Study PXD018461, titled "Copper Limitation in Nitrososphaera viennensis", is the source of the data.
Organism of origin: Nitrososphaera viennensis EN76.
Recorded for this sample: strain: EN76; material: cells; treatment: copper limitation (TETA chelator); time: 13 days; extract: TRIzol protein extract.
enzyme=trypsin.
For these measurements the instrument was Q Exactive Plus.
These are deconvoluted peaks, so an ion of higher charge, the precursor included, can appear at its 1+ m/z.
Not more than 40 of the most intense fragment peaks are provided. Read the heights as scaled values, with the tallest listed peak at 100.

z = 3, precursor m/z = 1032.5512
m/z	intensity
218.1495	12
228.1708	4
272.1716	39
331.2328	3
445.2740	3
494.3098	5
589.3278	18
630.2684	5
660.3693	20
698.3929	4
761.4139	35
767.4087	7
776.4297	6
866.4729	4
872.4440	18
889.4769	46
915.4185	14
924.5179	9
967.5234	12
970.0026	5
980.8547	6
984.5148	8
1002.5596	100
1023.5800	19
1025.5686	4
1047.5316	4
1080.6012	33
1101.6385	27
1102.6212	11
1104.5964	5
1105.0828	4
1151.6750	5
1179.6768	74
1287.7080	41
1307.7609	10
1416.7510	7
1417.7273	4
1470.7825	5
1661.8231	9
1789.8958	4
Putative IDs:
* GVPDIERVTIVKQDEEWVIQTAGSNLAK - 99%
Calculated monoisotopic mass: 3094.6299 Da
Error: +0.6 ppm
Explained intensity: 74%
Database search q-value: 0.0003
Measured neutral mass: 3094.632 Da
Order not fixed by the main ion series: G1-R7, Q13-E15, G23-S24, A27-K28
Interpreted peaks:
| m/z | ion |
|---|---|
| 218.1495 | y2+ |
| 331.2328 | y3+ |
| 445.2740 | y4+ |
| 589.3278 | y6+ |
| 660.3693 | y7+ |
| 761.4139 | y8+ |
| 889.4769 | y9+ |
| 1002.5596 | y10+ |
| 1101.6385 | y11+ |
| 1287.7080 | y12+ |
| 1416.7510 | y13+ |
| 767.4087 | b7+ |
| 866.4729 | b8+ |
| 967.5234 | b9+ |
| 1080.6012 | b10+ |
| 1179.6768 | b11+ |
| 1307.7609 | b12+ |
| 1047.5316 | b18++ |
| 872.4440 | y9-NH3+ |
| 1151.6750 | a11+ |
| 228.1708 | int. VK |